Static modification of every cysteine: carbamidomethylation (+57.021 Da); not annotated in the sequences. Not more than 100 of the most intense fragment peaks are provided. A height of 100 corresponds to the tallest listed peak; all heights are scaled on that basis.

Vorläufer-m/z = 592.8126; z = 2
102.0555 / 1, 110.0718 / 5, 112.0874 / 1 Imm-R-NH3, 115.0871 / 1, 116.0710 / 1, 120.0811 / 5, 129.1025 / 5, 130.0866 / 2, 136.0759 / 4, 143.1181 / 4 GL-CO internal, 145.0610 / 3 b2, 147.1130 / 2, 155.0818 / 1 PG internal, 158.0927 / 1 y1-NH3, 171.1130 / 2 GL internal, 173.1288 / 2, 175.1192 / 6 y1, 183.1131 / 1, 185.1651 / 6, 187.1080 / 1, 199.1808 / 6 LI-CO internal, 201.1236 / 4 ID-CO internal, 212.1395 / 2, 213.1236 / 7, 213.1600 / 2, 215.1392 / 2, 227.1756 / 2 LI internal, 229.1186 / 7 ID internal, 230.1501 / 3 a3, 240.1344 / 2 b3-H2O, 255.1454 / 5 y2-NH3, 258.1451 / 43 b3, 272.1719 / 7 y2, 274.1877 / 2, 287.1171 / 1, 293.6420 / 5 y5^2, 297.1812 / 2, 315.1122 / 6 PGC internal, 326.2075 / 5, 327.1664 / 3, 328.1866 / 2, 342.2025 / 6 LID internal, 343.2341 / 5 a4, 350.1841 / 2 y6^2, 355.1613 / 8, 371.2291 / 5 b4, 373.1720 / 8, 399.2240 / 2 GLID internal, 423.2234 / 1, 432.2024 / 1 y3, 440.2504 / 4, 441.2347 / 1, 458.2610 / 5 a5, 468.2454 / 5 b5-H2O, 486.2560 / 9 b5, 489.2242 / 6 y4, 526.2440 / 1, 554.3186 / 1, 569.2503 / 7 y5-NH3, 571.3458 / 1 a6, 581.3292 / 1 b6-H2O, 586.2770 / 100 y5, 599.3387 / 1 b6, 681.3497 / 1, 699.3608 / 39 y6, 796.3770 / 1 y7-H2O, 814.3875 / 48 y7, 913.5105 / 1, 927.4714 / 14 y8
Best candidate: SGLIDLPGCPR, very high, 99%
Precursor error: +7.3 ppm; Explained intensity: 80%; Cleavage: one end was not made by the enzyme

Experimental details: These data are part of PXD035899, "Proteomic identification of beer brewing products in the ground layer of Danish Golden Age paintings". The sample: material: painting ground layer (canvas). Proteolysis was carried out with trypsin. The mass spectrometer used was Q Exactive HF, with HCD as the fragmentation method.